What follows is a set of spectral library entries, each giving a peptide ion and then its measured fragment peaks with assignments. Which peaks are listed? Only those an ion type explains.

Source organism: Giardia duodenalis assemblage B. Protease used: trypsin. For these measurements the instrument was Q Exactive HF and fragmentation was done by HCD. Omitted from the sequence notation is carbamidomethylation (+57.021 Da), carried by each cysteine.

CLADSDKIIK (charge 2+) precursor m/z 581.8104
84.08	184	imm K-NH3
86.10	373	imm L/I
88.04	159	imm D
129.10	362	y1-H2O
130.09	169	y1-NH3
133.04	164	a1
147.11	334	y1
187.07	72	int AD
246.13	999	a2
260.20	86	y2
274.12	234	b2
345.16	110	b3
703.43	82	y6
818.46	104	y7
889.50	361	y8
P(correct): 99%